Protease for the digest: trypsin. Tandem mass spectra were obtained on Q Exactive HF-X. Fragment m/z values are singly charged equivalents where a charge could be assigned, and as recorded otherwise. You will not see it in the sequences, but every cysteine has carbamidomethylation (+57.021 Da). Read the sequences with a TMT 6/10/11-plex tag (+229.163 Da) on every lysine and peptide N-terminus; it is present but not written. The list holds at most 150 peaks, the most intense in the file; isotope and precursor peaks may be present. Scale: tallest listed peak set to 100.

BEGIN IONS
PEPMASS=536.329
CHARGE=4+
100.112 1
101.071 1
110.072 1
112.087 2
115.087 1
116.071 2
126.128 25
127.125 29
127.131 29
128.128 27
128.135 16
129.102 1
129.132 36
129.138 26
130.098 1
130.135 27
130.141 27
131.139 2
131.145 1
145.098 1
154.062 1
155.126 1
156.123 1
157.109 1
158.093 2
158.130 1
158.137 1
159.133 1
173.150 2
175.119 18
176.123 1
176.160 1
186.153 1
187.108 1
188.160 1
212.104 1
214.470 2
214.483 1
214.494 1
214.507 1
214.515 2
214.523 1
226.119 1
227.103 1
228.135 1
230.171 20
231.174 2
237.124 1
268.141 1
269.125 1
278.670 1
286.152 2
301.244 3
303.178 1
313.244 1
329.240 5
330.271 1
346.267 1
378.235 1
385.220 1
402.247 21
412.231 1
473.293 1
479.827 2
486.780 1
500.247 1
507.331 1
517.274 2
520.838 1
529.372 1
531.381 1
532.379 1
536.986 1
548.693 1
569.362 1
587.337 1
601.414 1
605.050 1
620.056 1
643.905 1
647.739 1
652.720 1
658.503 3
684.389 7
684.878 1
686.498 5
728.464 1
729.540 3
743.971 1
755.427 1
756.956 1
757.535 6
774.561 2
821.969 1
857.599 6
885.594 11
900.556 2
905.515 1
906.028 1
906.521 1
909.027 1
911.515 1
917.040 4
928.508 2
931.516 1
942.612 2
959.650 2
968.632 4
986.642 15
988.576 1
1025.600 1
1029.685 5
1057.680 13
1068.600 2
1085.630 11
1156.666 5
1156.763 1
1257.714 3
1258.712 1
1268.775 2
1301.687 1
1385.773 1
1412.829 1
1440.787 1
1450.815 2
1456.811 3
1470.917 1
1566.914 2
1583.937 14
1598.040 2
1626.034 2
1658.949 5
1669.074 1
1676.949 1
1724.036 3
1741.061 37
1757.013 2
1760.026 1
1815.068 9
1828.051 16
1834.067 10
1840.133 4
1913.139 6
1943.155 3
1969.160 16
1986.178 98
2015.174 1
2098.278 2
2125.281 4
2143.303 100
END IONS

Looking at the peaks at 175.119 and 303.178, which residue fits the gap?
Subtraction gives 128.059, which matches the residue mass of glutamine (Q) (128.059).

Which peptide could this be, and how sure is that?
VKAQTAPNKDVQR (confidence 99%)

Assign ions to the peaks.
101.071 (Imm-Q); 112.087 (Imm-R-NH3); 126.128 (reporter); 127.125 (reporter); 127.131 (reporter); 128.128 (reporter); 128.135 (reporter); 129.132 (reporter); 129.138 (reporter); 130.135 (reporter); 130.141 (reporter); 131.139 (reporter); 131.145 (reporter); 157.109 (y1-H2O); 158.093 (y1-NH3); 175.119 (y1); 176.123 (y1 isotope); 230.171 (intact tag); 231.174 (intact tag isotope); 286.152 (y2-NH3); 301.244 (a1); 303.178 (y2); 329.240 (b1); 385.220 (y3-NH3); 402.247 (y3); 500.247 (y4-NH3); 517.274 (y4); 569.362 (b7-NH3++); 587.337 (internal NKD); 658.503 (a2); 684.389 (y10-H2O++); 684.878 (y10-NH3++); 686.498 (b2); 729.540 (a3); 757.535 (b3); 857.599 (a4); 885.594 (b4); 911.515 (internal PNKDVQ); 968.632 (b5-H2O); 986.642 (b5); 988.576 (y6); 1029.685 (a6); 1057.680 (b6); 1068.600 (y7-NH3); 1085.630 (y7); 1156.666 (y8); 1257.714 (y9); 1258.712 (y9 isotope); 1268.775 (b8); 1385.773 (y10); 1456.811 (y11); 1598.040 (a9); 1626.034 (b9); 1724.036 (b10-NH3); 1741.061 (b10); 1840.133 (b11)

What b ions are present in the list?
b1, b2, b3, b4, b5, b6, b8, b9, b10 and b11.

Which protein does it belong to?
Alanine--tRNA ligase, cytoplasmic (AARS1, P49588), residues 781 to 793.